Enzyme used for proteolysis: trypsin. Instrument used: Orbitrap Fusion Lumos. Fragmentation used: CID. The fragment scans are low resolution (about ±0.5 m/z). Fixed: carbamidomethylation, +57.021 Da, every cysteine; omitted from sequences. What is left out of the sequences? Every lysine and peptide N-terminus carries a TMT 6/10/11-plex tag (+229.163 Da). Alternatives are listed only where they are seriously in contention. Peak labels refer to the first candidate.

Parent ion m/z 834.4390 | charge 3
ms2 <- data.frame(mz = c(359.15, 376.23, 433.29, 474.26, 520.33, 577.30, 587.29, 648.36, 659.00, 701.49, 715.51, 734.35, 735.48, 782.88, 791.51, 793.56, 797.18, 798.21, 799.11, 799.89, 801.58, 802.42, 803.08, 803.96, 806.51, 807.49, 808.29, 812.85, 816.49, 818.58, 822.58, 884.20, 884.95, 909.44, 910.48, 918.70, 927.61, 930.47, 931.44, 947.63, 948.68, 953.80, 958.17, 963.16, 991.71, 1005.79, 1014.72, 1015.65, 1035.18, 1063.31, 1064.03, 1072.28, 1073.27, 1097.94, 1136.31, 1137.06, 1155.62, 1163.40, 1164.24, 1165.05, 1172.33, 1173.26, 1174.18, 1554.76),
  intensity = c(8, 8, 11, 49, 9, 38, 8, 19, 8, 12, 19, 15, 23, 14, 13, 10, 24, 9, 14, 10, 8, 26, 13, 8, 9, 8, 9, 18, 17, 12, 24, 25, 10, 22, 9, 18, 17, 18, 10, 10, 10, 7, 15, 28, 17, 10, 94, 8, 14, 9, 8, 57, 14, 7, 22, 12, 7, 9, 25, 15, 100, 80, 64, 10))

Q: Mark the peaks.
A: 376.23 y1+ +K, 433.29 y2+ +G, 520.33 y3+ +S, 577.30 y4+ +G, 648.36 y5+ +A, 735.48 y6+ +S, 909.44 y8+ +SS, 1554.76 y14+, 884.95 y16++ +GR, 958.17 y17++ +F, 1014.72 y18++ +L, 1072.28 y19++ +D, 359.15 b1+ +E, 587.29 b3+ +DL, 734.35 b4+ +F, 791.51 b5+ +G, 659.00 b10++, 715.51 b11++ +L, 797.18 b12++ +Y, 927.61 b15++ +SSS, 963.16 b16++ +A, 991.71 b17++ +G, 1035.18 b18++ +S, 930.47 b6-NH3+, 953.80 b16-H2O++, 474.26 b2+ or b6++, 910.48 y8+ 13C, 931.44 b6-NH3+ 13C

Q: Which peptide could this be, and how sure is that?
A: EDLFGRPSQGLYSSSAGSGK (0.99)

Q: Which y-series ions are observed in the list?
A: y1, y2, y3, y4, y5, y6, y8, y14, y16, y17, y18 and y19.

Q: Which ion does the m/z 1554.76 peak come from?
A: The peak at m/z 1554.76 is assigned to y14+, which represents the last 14 residues (PSQGLYSSSAGSGK), charge 1+.

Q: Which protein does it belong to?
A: E3 ubiquitin-protein ligase UBR5 (Ubr5, Q80TP3), residues 2058 to 2077.